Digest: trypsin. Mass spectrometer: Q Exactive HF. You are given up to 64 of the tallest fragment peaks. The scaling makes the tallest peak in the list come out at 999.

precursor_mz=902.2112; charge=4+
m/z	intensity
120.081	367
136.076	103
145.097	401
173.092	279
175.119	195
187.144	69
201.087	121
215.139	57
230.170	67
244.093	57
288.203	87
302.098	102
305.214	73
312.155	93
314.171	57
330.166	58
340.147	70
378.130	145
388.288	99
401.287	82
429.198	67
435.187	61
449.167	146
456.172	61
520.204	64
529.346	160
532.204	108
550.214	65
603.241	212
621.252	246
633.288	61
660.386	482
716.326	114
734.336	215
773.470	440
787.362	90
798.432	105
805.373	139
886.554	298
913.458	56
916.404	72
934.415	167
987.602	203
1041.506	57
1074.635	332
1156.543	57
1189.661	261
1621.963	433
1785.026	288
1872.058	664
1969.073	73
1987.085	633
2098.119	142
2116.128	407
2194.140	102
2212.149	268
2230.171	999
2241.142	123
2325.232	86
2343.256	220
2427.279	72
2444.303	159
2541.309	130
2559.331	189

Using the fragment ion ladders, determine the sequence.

With a charge of 4+, the precursor at m/z 902.2112 amounts to 3604.816 Da as a neutral molecule.

y ladder, starting at 19.018 for water plus a proton, read from the C-terminus:
y1 175.119: +156.101 = R
y2 288.203: +113.084 = L/I
y3 401.287: +113.084 = L/I
y4 529.346: +128.059 = Q
y5 660.386: +131.040 = M
y6 773.470: +113.084 = L/I
y7 886.554: +113.084 = L/I
y8 987.602: +101.048 = T
y9 1074.635: +87.033 = S
y10 1189.661: +115.026 = D
y11 1621.963: +432.302 = K(+304.21)
y12 1785.026: +163.063 = Y
y13 1872.058: +87.032 = S
y14 1987.085: +115.027 = D
y15 2116.128: +129.043 = E
y16 2230.171: +114.043 = N
y17 2343.256: +113.085 = L/I
y18 2444.303: +101.047 = T
y19 2559.331: +115.028 = D
Delta (MH+ - last y): 1046.49 = a gap that this step does not resolve

From a start of one proton (1.007), the b ions read from the N-terminal end:
b2 173.092: +172.085 = a mass that would fit A + T
b4 435.187: +262.095 = a mass that would fit D + F, or M + M
b5 550.214: +115.027 = D
b6 621.252: +71.038 = A
b7 734.336: +113.084 = L/I
b8 805.373: +71.037 = A
b9 934.415: +129.042 = E

The complement of y 2559.331 lies 113.08 from b 934.415: L/I

These steps get as far as [gap 172.085][gap 262.095]DALAELDTLNEDSYK[TMTpro]DSTLLMQLLR, leaving the gaps open. Any L could be I.

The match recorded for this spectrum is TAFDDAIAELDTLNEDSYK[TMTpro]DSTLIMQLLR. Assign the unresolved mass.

172.085 = TA (calculated 172.085)
262.095 = FD (calculated 262.095)
The peptide's calculated mass is 3604.814 Da.

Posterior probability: 0.99
Annotated peaks: {"175.119": "y1 +R", "288.203": "y2 +L", "401.287": "y3 +L", "529.346": "y4 +Q", "660.386": "y5 +M", "773.470": "y6 +I", "886.554": "y7 +L", "987.602": "y8 +T", "1074.635": "y9 +S", "1189.661": "y10 +D", "1621.963": "y11 +K[TMTpro]", "1785.026": "y12 +Y", "1872.058": "y13 +S", "1987.085": "y14 +D", "2116.128": "y15 +E", "2230.171": "y16 +N", "2343.256": "y17 +L", "2444.303": "y18 +T", "2559.331": "y19 +D", "173.092": "b2 +TA", "435.187": "b4 +FD", "550.214": "b5 +D", "621.252": "b6 +A", "734.336": "b7 +I", "805.373": "b8 +A", "934.415": "b9 +E", "1969.073": "y14-H2O", "2098.119": "y15-H2O", "2212.149": "y16-H2O", "2325.232": "y17-H2O", "2427.279": "y18-NH3", "2541.309": "y19-H2O", "532.204": "b5-H2O", "603.241": "b6-H2O", "716.326": "b7-H2O", "787.362": "b8-H2O", "916.404": "b9-H2O", "145.097": "a2", "187.144": "int TL-CO", "201.087": "int AE", "215.139": "int TL", "244.093": "int NE", "302.098": "int DDA", "312.155": "int LDT-H2O", "314.171": "int IAE", "330.166": "int LDT", "378.130": "int FDD", "429.198": "int AELD", "449.167": "int AFDD", "798.432": "int DSYK[TMTpro]", "120.081": "immonium F", "136.076": "immonium Y", "305.214": "whole tag"}